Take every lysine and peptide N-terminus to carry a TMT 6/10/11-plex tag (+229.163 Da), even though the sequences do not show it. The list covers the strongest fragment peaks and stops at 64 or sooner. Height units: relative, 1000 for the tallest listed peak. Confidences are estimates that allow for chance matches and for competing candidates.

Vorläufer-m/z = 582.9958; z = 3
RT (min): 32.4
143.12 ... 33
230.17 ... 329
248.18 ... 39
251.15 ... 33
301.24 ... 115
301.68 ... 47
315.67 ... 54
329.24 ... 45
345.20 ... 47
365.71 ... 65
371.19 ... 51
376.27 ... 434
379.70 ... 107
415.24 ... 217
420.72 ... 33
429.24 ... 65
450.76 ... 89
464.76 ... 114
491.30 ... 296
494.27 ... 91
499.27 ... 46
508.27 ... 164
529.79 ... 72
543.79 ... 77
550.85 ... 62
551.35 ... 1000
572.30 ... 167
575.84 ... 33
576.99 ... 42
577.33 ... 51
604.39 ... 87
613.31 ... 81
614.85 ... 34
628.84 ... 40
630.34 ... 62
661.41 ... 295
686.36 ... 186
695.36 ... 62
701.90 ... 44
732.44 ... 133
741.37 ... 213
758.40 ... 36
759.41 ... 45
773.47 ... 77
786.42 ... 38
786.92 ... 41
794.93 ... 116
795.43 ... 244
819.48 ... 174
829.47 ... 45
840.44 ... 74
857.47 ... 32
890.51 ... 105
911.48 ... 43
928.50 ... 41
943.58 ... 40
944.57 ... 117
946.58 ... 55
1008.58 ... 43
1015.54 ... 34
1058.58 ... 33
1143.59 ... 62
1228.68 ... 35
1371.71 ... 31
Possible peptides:
1. DREQVASAGLDK [secure]
Matched intensity: 58%; Bond coverage: 11 of 11; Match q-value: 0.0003; From protein: WD repeat-containing protein 48 homolog (Uaf1, Q1LZ08); Protein positions: 126-137; Organism: Drosophila melanogaster; Precursor neutral mass: 1745.966 Da; Order not fixed by the main ion series: none
Matched peaks:
m/z 230.17: tag ion
m/z 251.15: b(2)++
m/z 315.67: b(3)++
m/z 345.20: b(1)
m/z 371.19: b(4)-NH3++
m/z 376.27: y(1)
m/z 379.70: b(4)++
m/z 420.72: b(5)-NH3++
m/z 429.24: b(5)++
m/z 464.76: b(6)++
m/z 491.30: y(2)
m/z 499.27: b(7)-H2O++
m/z 508.27: b(7)++
m/z 543.79: b(8)++
m/z 572.30: b(9)++
m/z 576.99: parent-H2O+++
m/z 577.33: parent-NH3+++
m/z 604.39: y(3)
m/z 613.31: b(3)-NH3
m/z 614.85: y(10)-H2O++
m/z 628.84: b(10)++
m/z 630.34: b(3)
m/z 661.41: y(4)
m/z 686.36: b(11)++
m/z 701.90: y(11)++
m/z 732.44: y(5)
m/z 741.37: b(4)-NH3
m/z 758.40: b(4)
m/z 819.48: y(6)
m/z 829.47: a(5)
m/z 840.44: b(5)-NH3
m/z 857.47: b(5)
m/z 890.51: y(7)
m/z 911.48: b(6)-NH3
m/z 928.50: b(6)
m/z 1015.54: b(7)
m/z 1143.59: b(9)
m/z 1371.71: b(11)

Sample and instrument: The sample originates from Drosophila melanogaster. Recorded for this sample: run type: fraction series; strain: w1118; material: thorax (skeletal muscle), male; mixed conditions: age 1 week and 8 weeks; fraction: 4. Digestion of the proteins employed trypsin. Spectra were acquired by HCD fragmentation; the instrument was Orbitrap Fusion.